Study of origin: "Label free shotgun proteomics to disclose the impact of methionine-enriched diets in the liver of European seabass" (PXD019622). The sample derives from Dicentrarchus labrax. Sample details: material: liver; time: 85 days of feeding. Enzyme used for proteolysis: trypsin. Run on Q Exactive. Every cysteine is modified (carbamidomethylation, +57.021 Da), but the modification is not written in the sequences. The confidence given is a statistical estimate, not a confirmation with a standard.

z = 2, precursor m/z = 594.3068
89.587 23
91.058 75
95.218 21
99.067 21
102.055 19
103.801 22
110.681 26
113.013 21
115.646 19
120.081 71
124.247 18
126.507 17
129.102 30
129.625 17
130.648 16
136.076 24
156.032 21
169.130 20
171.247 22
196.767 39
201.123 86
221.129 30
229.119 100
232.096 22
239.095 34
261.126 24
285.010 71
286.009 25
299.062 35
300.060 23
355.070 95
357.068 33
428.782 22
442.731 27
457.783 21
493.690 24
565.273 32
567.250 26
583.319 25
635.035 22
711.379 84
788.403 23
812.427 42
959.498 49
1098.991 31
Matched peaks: 102.055 -> immonium E | 120.081 -> immonium F | 129.102 -> y1-H2O | 201.123 -> a2 | 229.119 -> b2 | 583.319 -> y5 | 711.379 -> y7 | 812.427 -> y8 | 959.498 -> y9
Peptide matches:
1) VEFTGAAEHVK: 90%
Elemental formula: C53H82N14O17
Backbone bonds with an ion: 4 of 10
Measured neutral mass: 1186.599 Da